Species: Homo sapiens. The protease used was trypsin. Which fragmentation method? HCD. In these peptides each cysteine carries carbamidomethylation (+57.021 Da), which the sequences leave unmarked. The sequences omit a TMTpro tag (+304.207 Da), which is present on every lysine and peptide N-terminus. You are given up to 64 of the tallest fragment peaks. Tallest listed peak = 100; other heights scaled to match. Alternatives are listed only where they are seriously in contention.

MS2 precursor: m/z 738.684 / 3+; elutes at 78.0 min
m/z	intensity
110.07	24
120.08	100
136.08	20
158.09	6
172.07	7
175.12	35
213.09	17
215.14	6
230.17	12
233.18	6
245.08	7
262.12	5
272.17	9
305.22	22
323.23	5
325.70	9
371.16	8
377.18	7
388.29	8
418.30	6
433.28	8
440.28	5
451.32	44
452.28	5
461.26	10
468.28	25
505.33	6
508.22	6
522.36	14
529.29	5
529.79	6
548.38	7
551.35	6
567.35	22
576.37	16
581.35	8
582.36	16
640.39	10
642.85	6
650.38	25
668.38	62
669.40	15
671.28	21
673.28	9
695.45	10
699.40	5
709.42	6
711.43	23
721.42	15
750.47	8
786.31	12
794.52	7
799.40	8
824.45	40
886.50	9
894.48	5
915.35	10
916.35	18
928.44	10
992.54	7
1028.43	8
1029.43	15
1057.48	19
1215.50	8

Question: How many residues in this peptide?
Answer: Peptide length = 16 residues.

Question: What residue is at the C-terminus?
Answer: R, that is, arginine.

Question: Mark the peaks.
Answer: 175.12 y1+; 377.18 y3+; 508.22 y4+; 671.28 y5+; 786.31 y6+; 915.35 y7+; 1028.43 y8+; 468.28 b1+; 567.35 b2+; 886.50 b5+; 158.09 y1-NH3+; 650.38 b3-H2O+; 721.42 b4-H2O+; 440.28 a1+; 172.07 NG internal; 245.08 ED internal; 262.12 FN internal; 120.08 Imm-F; 136.08 Imm-Y; 305.22 cleaved tag

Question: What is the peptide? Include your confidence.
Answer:
#1 YVTAFNGELEDYMSDR [99%]

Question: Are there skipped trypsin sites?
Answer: There are none.

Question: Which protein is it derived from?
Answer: DNA repair protein XRCC1 (XRCC1, P18887), residues 565 to 580.